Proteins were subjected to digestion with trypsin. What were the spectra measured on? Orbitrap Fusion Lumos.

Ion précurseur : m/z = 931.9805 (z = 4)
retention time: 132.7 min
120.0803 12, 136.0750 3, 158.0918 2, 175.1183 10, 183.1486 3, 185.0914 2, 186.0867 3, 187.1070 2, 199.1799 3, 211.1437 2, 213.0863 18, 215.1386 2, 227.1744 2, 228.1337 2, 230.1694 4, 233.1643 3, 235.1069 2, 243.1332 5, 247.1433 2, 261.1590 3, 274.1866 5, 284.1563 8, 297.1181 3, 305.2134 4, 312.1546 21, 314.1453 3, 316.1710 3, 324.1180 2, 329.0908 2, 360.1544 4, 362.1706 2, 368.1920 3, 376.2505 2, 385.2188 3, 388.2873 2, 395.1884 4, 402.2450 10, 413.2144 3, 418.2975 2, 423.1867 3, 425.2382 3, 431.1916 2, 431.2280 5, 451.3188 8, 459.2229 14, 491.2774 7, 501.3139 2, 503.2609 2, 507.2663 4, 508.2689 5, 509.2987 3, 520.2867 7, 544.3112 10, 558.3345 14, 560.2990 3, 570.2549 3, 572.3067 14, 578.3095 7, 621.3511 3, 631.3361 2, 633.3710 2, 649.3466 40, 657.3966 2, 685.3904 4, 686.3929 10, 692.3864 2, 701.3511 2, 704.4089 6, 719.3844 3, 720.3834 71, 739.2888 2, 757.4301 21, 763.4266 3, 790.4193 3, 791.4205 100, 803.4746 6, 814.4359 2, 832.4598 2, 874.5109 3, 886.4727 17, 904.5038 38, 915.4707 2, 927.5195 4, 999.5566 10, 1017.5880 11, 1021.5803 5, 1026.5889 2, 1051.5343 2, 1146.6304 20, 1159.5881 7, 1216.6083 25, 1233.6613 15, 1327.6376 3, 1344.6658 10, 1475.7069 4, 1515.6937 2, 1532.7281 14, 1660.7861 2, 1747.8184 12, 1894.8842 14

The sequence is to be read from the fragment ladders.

For precursor m/z 931.9805 and charge 4+: neutral mass 3723.893 Da.

Start at 19.018 (water plus a proton) and follow the y series from the C-terminus:
y1 175.1183: +156.1005 = R
y2 274.1866: +99.0683 = V
y3 402.2450: +128.0584 = Q
y4 501.3139: +99.0689 = V
y5 558.3345: +57.0206 = G
y6 686.3929: +128.0584 = Q
y7 757.4301: +71.0372 = A
y8 886.4727: +129.0426 = E
y9 999.5566: +113.0839 = L/I
y10 1159.5881: +160.0315 = C(+57.02)
y11 1216.6083: +57.0202 = G
y12 1344.6658: +128.0575 = Q
y13 1475.7069: +131.0411 = M
y14 1532.7281: +57.0212 = G
y15 1660.7861: +128.0580 = Q
y16 1747.8184: +87.0323 = S
y17 1894.8842: +147.0658 = F
Beyond the last y ion, up to the whole peptide (MH+): 1830.02 = a gap (residues unknown)

Take a proton (1.007) as the start and read the b series from the N-terminus:
b1 376.2505: +375.2432 = A with the terminal +304.21
b2 491.2774: +115.0269 = D
b3 578.3095: +87.0321 = S
b4 649.3466: +71.0371 = A
b5 720.3834: +71.0368 = A
b6 791.4205: +71.0371 = A
b7 904.5038: +113.0833 = L/I
b8 1017.5880: +113.0842 = L/I
b9 1146.6304: +129.0424 = E

The complement of y 1894.8842 lies 684.39 from b 1146.6304: a gap (residues unknown)

These steps get as far as (tmtpro)-ADSAAALLE[684.39]FSQGMQGC(cam)LEAQGVQVR, leaving the gaps open. I and L are not distinguished.

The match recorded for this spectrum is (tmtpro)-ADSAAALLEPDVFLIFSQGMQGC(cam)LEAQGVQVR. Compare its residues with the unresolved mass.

PDVFLI weighs 684.385, for the gap of 684.39.
Peptide mass: 3723.893 Da (calculated).

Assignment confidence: 99%
Assignments:
120.0803: imm. F
158.0918: y1-17
175.1183: y1
185.0914: int. PD-28
186.0867: int. QG
199.1799: int. LL-28
213.0863: int. PD
215.1386: int. LE-28
227.1744: int. LL
228.1337: int. VQ
233.1643: int. FL-28
235.1069: int. FS
243.1332: int. LE
247.1433: int. VF
261.1590: int. FL
274.1866: y2
305.2134: tag ion
312.1546: int. PDV
362.1706: int. DVF
376.2505: b1
385.2188: y3-17
402.2450: y3
413.2144: int. QGVQ
459.2229: int. PDVF
491.2774: b2
501.3139: y4
558.3345: y5
560.2990: b3-18
572.3067: int. PDVFL
578.3095: b3
621.3511: a4
631.3361: b4-18
649.3466: b4
685.3904: int. PDVFLI
686.3929: y6
692.3864: a5
720.3834: b5
757.4301: y7
763.4266: a6
791.4205: b6
886.4727: y8
904.5038: b7
999.5566: y9
1017.5880: b8
1146.6304: b9
1159.5881: y10
1216.6083: y11
1327.6376: y12-17
1344.6658: y12
1475.7069: y13
1515.6937: y14-17
1532.7281: y14
1660.7861: y15
1747.8184: y16
1894.8842: y17